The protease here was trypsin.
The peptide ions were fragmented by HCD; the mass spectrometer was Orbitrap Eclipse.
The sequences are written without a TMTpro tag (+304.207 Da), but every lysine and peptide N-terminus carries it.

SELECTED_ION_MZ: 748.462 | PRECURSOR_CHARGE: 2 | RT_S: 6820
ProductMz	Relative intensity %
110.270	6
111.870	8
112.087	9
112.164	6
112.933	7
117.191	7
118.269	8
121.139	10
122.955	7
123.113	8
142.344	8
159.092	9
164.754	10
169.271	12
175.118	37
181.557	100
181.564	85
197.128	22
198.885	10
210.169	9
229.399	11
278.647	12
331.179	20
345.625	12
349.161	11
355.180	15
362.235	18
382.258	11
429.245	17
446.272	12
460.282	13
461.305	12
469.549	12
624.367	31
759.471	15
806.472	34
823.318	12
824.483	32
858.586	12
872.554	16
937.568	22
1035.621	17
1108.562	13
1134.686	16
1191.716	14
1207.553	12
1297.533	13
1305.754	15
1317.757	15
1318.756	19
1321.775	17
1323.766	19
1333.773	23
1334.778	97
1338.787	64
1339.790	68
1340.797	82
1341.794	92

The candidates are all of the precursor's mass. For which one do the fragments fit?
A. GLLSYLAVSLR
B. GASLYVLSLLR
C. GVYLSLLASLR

Best fit: C

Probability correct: 0.99
Assignments:
y1	175.118
y4	446.272
y7	759.471
y8	872.554
y9	1035.621
y10	1134.686
b1	362.235
b2	461.305
b3	624.367
b5	824.483
b6	937.568
y4-NH3	429.245
b5-H2O	806.472
imm(R-NH3)	112.087